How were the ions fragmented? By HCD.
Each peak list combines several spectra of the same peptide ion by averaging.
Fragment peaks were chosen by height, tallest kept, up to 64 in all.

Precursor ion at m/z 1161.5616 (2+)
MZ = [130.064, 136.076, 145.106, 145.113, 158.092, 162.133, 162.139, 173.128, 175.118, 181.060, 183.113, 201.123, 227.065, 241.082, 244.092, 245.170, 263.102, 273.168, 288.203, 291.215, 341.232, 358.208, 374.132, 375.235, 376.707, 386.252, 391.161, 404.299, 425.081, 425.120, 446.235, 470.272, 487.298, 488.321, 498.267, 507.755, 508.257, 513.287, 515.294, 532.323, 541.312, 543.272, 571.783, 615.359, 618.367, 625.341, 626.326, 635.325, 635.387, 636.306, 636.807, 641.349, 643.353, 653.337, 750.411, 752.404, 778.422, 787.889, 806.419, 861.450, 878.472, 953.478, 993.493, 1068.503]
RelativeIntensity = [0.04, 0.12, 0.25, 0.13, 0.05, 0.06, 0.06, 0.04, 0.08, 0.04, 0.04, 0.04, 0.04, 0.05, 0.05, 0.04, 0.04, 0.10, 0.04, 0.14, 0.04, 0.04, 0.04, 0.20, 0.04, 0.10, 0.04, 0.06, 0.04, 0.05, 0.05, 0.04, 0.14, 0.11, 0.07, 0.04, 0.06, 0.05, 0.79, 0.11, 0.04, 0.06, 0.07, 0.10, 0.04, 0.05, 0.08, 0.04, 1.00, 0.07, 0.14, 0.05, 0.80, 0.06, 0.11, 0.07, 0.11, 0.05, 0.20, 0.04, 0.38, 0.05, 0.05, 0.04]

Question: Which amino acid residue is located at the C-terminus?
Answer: Arginine [R].

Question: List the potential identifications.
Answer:
1. (itraq4)-QLEQYFDNFDQDFLSLR 99%

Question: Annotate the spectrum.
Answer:
175.118 y1
288.203 y2
375.235 y3
488.321 y4
635.387 y5
750.411 y6
878.472 y7
993.493 y8
273.168 b1
386.252 b2
515.294 b3
643.353 b4
806.419 b5
953.478 b6
1068.503 b7
158.092 y1-NH3
358.208 y3-NH3
618.367 y5-NH3
861.450 y7-NH3
498.267 b3-NH3
625.341 b4-H2O
626.326 b4-NH3
245.170 a1
487.298 a3
615.359 a4
778.422 a5
173.128 LS-CO internal
183.113 LS-H2O internal
201.123 LS internal
244.092 DQ internal
263.102 FD internal
391.161 FDQ internal
136.076 imm. Y
145.106 intact tag

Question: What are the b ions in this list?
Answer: b1, b2, b3, b4, b5, b6 and b7.

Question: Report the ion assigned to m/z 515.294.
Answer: The ion at m/z 515.294 is b3, corresponding to the first 3 residues (QLE), charge 1+.